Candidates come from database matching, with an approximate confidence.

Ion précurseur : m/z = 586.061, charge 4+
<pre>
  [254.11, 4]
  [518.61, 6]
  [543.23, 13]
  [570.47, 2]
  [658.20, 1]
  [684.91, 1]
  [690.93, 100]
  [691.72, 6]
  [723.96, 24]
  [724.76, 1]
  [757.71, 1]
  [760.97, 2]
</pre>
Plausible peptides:
- ATVPC[Carbamidomethyl]LAEK[Carbamidomethyl]LTSELITHIC[Carbamidomethyl]K: speculative
- ATVPC[Carbamidomethyl]LAE[Carbamidomethyl]KLTSELITHIC[Carbamidomethyl]K: speculative
- ATVPC[Carbamidomethyl]LAEKLTSELITH[Carbamidomethyl]IC[Carbamidomethyl]K: speculative
- ATVPC[Carbamidomethyl]LAEKLTSE[Carbamidomethyl]LITHIC[Carbamidomethyl]K: speculative
The peaks do not settle the modification site.
Neutral mass: 2340.215 Da
Ions assigned, assuming the first:
ion	m/z
b3-H2O	254.11
y17^3	690.93
y18^3	723.96

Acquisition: The biological source of the sample is Homo sapiens. The digest was prepared with trypsin. Spectrometer: LTQ Orbitrap Velos. The fragment scans are low resolution (about ±0.5 m/z).